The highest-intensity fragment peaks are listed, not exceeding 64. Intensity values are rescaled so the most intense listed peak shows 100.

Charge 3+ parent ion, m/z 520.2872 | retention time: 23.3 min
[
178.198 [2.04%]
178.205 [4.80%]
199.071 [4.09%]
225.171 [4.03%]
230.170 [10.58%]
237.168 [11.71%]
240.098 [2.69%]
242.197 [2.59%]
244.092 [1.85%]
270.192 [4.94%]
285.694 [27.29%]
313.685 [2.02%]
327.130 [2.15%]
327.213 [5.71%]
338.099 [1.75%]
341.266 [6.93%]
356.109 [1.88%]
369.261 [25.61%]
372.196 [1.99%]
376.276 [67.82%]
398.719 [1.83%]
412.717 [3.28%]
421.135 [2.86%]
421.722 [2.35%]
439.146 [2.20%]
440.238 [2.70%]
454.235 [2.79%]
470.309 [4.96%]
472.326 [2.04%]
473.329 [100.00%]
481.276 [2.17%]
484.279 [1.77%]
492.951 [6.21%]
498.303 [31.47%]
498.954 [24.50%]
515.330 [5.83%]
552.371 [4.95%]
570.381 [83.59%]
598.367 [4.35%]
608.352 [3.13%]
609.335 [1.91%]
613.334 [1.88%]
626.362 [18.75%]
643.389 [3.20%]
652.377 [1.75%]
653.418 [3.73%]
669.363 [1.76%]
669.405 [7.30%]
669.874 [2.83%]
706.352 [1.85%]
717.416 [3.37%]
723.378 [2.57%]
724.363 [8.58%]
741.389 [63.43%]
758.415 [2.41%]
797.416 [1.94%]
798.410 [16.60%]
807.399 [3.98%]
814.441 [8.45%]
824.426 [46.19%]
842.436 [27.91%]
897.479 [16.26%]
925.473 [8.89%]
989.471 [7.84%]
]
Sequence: RIVEQDTM[Oxidation]PPK[TMT6plex] - 99%
Mods: oxidation on M8 and a TMT 6/10/11-plex tag on K11
Formula: C64[13C]4H116N17[15N]O21S
Calculated mass: 1557.8388 Da
Error: +0.6 ppm
Share of listed intensity explained: 84%
Bond coverage: 9 of 10
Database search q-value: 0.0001
Precursor neutral mass: 1557.840 Da
Peak identities:
m/z 230.17: intact tag
m/z 237.17: y2++
m/z 242.20: a2
m/z 244.09: internal QD
m/z 270.19: b2
m/z 285.69: y3++
m/z 313.69: b5++
m/z 341.27: a3
m/z 369.26: b3
m/z 376.28: y1
m/z 412.72: b7-H2O++
m/z 421.72: b7++
m/z 470.31: a4
m/z 473.33: y2
m/z 481.28: b4-NH3
m/z 498.30: b4
m/z 498.95: precursor-CH4SO+++
m/z 552.37: y3-H2O
m/z 570.38: y3
m/z 598.37: a5
m/z 608.35: b5-H2O
m/z 609.34: b5-NH3
m/z 626.36: b5
m/z 653.42: y4-CH4SO
m/z 717.42: y4
m/z 723.38: b6-H2O
m/z 724.36: b6-NH3
m/z 741.39: b6
m/z 814.44: a7
m/z 824.43: b7-H2O
m/z 842.44: b7
m/z 925.47: b8-CH4SO
m/z 989.47: b8

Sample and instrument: Sample source (organism): Mus musculus. Recorded for this sample: run type: fraction series; material: liver; genotype: Hlcs floxed; time: 24 h fasted; tmt mix: eGFP-injected control and iCre-injected Hlcs liver knockout; fraction: 4. Proteolysis was carried out with trypsin. The instrument in this experiment was Orbitrap Fusion Lumos; ions were fragmented by HCD.